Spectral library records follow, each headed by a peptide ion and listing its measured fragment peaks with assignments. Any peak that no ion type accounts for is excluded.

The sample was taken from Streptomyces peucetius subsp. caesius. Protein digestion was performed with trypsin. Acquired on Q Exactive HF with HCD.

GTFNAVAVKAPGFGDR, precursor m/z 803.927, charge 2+
120.081:44 (imm(F))
158.092:10 (y1-NH3)
175.120:54 (y1)
186.088:10 (int(NA))
262.119:19 (int(FN))
288.135:16 (b3-H2O)
333.156:15 (int(FNA))
473.214:10 (b5-H2O)
474.203:14 (b5-NH3)
491.224:20 (b5)
558.810:11 (y11 2+)
573.271:8 (b6-NH3)
648.310:56 (y6)
719.348:63 (y7)
795.412:15 (p-NH3 2+)
847.444:59 (y8)
946.513:46 (y9)
959.534:8 (b10)
1017.548:100 (y10)
1116.617:42 (y11)
1187.661:15 (y12)
Match confidence: 99%